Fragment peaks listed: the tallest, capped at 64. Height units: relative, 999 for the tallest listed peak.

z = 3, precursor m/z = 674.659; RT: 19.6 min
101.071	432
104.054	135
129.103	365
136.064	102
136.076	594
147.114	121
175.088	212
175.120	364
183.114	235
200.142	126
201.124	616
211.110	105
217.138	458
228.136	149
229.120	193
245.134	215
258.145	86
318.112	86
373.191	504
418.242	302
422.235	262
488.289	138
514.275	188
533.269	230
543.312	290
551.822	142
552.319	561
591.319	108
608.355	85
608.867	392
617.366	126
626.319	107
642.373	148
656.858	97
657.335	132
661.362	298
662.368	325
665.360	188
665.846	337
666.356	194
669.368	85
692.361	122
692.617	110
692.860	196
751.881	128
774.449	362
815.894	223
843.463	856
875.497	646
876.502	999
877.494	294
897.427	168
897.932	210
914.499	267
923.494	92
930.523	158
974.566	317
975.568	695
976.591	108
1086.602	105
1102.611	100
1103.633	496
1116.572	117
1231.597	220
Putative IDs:
#1 EVYGADGVDW[+15.9949]APEAEAKAK | 0.90
Modifications: oxidation on W10
Molecular formula: C89H132N22O32
Calculated mass: 2020.9378 Da
Explained intensity: 30%
Bonds covered: 9 of 18
Source protein: Formate--tetrahydrofolate ligase (fhs, A0A8S0VVP6)
Taxon: Acididesulfobacillus acetoxydans
Observed mass: 2020.955 Da
Residues the ladder does not order: E1-V2, G4-G7, P12-E13, A14-A18
Peak annotations:
y1-H2O+: 129.10
immonium Y: 136.08
y1+: 147.11
y2-H2O+: 200.14
a2+: 201.12
b2-H2O+: 211.11
b2+: 229.12
y8++: 422.24
y6+: 617.37
PEAEAK internal: 626.32
y12++: 665.85
y16++: 815.89
y8+: 843.46
y17++: 897.43
y17++ 13C: 897.93
y9+: 914.50
y10+: 1116.57
y11+: 1231.60

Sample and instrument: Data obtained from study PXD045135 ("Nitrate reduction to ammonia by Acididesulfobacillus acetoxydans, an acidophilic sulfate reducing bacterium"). The material is from Acididesulfobacillus acetoxydans. The sample: strain: DSM 29876; material: cells; medium: anoxic basal medium with glycerol and yeast extract; time: mid-exponential phase; treatment: sulfate as electron acceptor (20 mM sulfate). Digest: trypsin. Acquisition details: instrument Orbitrap Exploris 480, fragmentation HCD.